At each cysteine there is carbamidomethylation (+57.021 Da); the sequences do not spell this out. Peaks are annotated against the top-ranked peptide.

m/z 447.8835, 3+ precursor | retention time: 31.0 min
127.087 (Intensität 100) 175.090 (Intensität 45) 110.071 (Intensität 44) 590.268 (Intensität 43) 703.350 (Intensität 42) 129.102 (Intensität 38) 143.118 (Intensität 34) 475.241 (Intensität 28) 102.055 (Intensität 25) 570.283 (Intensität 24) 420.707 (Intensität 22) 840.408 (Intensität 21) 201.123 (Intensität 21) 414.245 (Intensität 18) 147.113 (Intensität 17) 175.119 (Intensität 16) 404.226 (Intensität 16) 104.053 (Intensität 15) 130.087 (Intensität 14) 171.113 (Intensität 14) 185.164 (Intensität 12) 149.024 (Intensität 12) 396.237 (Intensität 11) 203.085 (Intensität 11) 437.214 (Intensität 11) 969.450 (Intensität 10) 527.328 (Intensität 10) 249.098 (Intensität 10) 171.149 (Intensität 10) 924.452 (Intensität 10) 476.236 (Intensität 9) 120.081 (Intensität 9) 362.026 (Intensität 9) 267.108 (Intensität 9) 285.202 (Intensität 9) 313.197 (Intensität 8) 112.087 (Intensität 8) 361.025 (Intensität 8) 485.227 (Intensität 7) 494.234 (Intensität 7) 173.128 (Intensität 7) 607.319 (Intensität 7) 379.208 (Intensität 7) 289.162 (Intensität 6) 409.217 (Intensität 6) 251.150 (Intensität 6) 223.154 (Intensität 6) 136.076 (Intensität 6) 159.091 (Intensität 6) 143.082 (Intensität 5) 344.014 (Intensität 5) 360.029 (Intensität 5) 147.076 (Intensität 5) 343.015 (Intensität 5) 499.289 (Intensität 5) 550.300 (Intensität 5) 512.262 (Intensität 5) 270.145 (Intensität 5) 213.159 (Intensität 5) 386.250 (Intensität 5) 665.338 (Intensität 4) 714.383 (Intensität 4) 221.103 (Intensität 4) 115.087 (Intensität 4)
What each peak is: [(102.055, "imm. E"), (104.053, "imm. M"), (110.071, "imm. H"), (112.087, "imm. R-NH3"), (159.091, "imm. W"), (175.090, "a2"), (175.119, "y1"), (203.085, "b2"), (289.162, "y2"), (420.707, "y6++"), (437.214, "int(GLEH)"), (475.241, "y3"), (485.227, "y7++"), (570.283, "y9++"), (590.268, "y4"), (703.350, "y5"), (840.408, "y6"), (969.450, "y7")]
Hits:
1) AMGLEHIDWNR [99%]
Modifications: none; Chemical formula: C58H88N18O17S; Mass error: -0.7 ppm; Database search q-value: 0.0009; Order not fixed by the main ion series: A1-M2, G3-L4

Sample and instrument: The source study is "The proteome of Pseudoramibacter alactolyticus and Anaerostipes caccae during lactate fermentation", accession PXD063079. Species in the dataset: Anaerostipes caccae and Pseudoramibacter alactolyticus. The sample: material: cells; time: mid-exponential phase. The sample was digested using trypsin. Which instrument and fragmentation? Q Exactive and HCD.